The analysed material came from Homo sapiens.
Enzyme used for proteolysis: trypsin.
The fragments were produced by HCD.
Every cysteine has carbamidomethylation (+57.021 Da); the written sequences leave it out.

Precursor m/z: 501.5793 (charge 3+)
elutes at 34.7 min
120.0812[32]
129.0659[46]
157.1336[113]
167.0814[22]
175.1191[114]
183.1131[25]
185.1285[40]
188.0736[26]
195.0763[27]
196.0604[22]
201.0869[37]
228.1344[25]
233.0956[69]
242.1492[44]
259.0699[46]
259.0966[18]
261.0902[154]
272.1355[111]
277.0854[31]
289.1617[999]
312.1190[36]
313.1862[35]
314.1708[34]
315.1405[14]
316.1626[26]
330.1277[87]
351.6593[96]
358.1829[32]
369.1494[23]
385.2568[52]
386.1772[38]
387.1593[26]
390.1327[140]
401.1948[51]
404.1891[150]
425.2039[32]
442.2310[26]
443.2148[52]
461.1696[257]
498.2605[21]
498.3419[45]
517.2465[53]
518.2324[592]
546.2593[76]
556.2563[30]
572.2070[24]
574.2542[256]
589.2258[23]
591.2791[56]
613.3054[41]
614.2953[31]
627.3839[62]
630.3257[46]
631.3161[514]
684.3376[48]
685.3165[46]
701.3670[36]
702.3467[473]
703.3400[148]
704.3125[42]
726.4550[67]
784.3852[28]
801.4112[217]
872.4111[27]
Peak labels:
y1	175.1191
y2	289.1617
y3	404.1891
y4	518.2324
y5	631.3161
y5(2+)	316.1626
y6	702.3467
b2	261.0902
b3	390.1327
b4	461.1696
b5	574.2542
b8	872.4111
y2-NH3	272.1355
y3-H2O	386.1772
y3-NH3	387.1593
a2	233.0956
a5	546.2593
internal AL-CO	157.1336
internal AL	185.1285
internal EA	201.0869
internal QV	228.1344
internal LQ	242.1492
internal EEA-H2O	312.1190
internal ALQ	313.1862
internal EAL	314.1708
internal EEA	330.1277
internal EALQ	442.2310
internal EEAL	443.2148
Ranking:
1. MEEALQVAINN(+0.98)NR | 0.99
Mods: deamidation on N11
Chemical formula: C61H103N19O23S
Calculated mass: 1501.7195 Da
Mass error: -2.3 ppm
Bond coverage: 10 of 12
From protein: Probable E3 ubiquitin-protein ligase HERC6 (HERC6, Q8IVU3)
Position in protein: 1000-1012
Precursor neutral mass: 1501.716 Da